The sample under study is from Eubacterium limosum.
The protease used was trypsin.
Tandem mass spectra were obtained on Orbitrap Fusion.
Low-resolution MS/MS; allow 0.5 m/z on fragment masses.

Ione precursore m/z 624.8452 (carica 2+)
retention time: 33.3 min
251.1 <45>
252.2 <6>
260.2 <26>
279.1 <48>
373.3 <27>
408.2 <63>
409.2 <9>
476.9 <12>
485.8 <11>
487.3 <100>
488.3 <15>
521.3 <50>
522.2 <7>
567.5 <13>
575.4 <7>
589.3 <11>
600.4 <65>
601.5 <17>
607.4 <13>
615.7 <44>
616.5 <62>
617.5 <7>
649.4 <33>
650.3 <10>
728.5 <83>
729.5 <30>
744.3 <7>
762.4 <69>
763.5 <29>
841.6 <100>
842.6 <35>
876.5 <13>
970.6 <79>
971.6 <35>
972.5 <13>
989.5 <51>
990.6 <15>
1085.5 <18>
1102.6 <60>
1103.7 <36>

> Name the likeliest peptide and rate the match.
DYELQLNILK
Match probability: 99%

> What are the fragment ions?
251.1: a_2+, 260.2: y_2+, 279.1: b_2+, 373.3: y_3+, 408.2: b_3+, 409.2: b_3+ isotope, 476.9: y_8-H2O++, 485.8: y_8++, 487.3: y_4+, 488.3: y_4+ isotope, 521.3: b_4+, 522.2: b_4+ isotope, 567.5: y_9++, 600.4: y_5+, 601.5: y_5+ isotope, 615.7: precursor-H2O++, 649.4: b_5+, 650.3: b_5+ isotope, 728.5: y_6+, 729.5: y_6+ isotope, 744.3: b_6-H2O+, 762.4: b_6+, 763.5: b_6+ isotope, 841.6: y_7+, 842.6: y_7+ isotope, 876.5: b_7+, 970.6: y_8+, 971.6: y_8+ isotope, 989.5: b_8+, 990.6: b_8+ isotope, 1085.5: b_9-NH3+, 1102.6: b_9+, 1103.7: b_9+ isotope